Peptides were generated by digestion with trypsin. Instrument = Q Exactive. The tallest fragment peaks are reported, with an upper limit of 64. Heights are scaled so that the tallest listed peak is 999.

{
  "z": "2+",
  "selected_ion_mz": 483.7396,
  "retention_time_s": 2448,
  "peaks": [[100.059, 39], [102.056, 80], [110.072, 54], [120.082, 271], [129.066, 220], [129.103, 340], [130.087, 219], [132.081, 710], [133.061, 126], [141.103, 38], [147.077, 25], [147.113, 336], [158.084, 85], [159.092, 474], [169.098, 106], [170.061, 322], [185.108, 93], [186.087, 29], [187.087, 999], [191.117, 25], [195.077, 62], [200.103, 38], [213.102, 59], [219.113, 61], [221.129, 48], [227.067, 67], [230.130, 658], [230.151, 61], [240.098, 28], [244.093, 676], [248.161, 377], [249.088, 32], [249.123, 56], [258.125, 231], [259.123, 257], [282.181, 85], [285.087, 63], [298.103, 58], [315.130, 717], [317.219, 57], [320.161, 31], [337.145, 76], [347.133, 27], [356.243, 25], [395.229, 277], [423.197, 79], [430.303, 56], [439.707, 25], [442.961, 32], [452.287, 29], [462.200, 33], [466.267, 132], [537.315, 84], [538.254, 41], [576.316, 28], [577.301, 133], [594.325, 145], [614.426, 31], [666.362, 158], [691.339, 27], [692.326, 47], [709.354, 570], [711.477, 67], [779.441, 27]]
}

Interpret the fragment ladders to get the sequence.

Precursor m/z 483.7396, charge 2+, neutral mass 965.465 Da.

y ladder, starting at 19.018 for water plus a proton, read from the C-terminus:
y1 147.113: +128.095 = K
y2 248.161: +101.048 = T
y3 395.229: +147.068 = F
y4 466.267: +71.038 = A
y5 594.325: +128.058 = Q
y6 709.354: +115.029 = D
From the final y ion to the full peptide (MH+): 257.12 = a mass that would fit A + W, or E + K, or E + Q

These singly charged ions give only part of the sequence: {257.12}DQAFTK.

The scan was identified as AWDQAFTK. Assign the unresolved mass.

The gap of 257.12 is AW, calculated 257.116.
The whole peptide comes to 965.461 Da, against 965.465 measured.

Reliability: almost certain
Peak labels: 315.130 (int(DQA)); 230.130 (a2); 709.354 (y6); 159.092 (imm(W)); 248.161 (y2); 129.103 (y1-18); 147.113 (y1); 395.229 (y3); 120.082 (imm(F)); 258.125 (b2); 130.087 (y1-17); 594.325 (y5); 577.301 (y5-17); 466.267 (y4); 230.151 (y2-18); 692.326 (y6-17); 462.200 (int(DQAF)); 320.161 (int(AFT)); 576.316 (y5-18); 691.339 (y6-18); 439.707 (y7-17(2+))